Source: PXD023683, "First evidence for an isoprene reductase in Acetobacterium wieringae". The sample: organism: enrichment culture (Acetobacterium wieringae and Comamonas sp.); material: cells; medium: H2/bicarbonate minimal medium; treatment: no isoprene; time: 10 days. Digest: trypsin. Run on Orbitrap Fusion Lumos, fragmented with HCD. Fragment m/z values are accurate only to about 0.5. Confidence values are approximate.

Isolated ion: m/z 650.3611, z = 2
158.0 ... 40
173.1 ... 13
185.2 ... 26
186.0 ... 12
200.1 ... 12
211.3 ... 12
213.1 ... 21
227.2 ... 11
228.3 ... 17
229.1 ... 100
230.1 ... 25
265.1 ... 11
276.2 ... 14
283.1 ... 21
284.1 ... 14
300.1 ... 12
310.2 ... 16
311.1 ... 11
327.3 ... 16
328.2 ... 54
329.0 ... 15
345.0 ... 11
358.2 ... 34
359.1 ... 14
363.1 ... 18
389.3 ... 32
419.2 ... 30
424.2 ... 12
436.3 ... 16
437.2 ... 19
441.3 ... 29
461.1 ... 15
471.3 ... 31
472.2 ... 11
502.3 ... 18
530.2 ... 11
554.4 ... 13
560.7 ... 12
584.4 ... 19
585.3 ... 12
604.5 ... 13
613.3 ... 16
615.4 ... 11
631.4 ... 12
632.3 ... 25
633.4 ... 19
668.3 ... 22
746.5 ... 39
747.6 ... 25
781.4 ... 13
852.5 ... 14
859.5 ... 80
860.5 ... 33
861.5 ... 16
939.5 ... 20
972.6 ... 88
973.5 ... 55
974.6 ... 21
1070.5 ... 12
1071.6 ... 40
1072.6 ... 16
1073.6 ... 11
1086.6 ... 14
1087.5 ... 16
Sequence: (+43.01)-NAVLIDEIIEK, probability 80%
Neutral mass: 1298.708 Da
Interpreted peaks:
- b2, 229.1
- y8, 972.6
- y7, 859.5
- y8 isotope, 973.5
- b3, 328.2
- b1, 158.0
- y9, 1071.6
- y6, 746.5
- y7 isotope, 860.5
- y3, 389.3
- b4, 441.3
- y4, 502.3
- y9 isotope, 1072.6
- b3-H2O, 310.2
- y2, 276.2
- b7-NH3, 781.4
- b5, 554.4
- y5, 631.4
- b4-NH3, 424.2